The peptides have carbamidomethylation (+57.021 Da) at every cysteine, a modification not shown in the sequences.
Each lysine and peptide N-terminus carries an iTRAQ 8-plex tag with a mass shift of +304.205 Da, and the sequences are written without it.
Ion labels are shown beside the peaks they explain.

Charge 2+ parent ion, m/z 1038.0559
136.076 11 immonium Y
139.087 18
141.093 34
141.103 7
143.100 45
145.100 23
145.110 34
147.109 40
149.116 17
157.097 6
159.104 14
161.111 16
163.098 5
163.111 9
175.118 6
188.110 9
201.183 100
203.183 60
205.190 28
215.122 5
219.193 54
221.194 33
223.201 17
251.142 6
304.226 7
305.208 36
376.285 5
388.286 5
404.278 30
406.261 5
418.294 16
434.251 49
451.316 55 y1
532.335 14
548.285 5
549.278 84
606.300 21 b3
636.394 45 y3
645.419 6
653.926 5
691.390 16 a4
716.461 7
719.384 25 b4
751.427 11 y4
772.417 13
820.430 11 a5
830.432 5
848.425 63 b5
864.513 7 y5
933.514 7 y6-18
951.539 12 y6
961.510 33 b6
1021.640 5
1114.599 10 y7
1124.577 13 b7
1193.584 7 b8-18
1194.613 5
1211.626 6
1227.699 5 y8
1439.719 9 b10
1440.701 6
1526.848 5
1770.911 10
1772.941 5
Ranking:
#1 GDELEIYSLDGQK (99%)
Theoretical neutral mass: 2074.1044 Da | Mass error: -3.4 ppm | Share of listed intensity explained: 28% | Cleavages seen: 9 of 12 | Protein match: Putative restriction endonuclease domain-containing protein (MAE_60640, B0JK32) | Location: 169-181 | Observed mass: 2074.097 Da

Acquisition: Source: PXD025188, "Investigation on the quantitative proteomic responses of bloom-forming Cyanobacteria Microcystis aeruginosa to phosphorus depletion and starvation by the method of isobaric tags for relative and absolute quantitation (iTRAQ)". The sample derives from Microcystis aeruginosa. Conditions of this sample: strain: FACHB-905; material: cells; medium: BG-11 with varied phosphorus; time: 7 days; mixed conditions: phosphorus 5.4 mg/L (2 replicates), 0.054 mg/L (3 replicates), 0 mg/L (3 replicates); fraction: SCX fraction 5. The proteins had been digested by trypsin. Instrument: Q Exactive HF (fragmentation by HCD).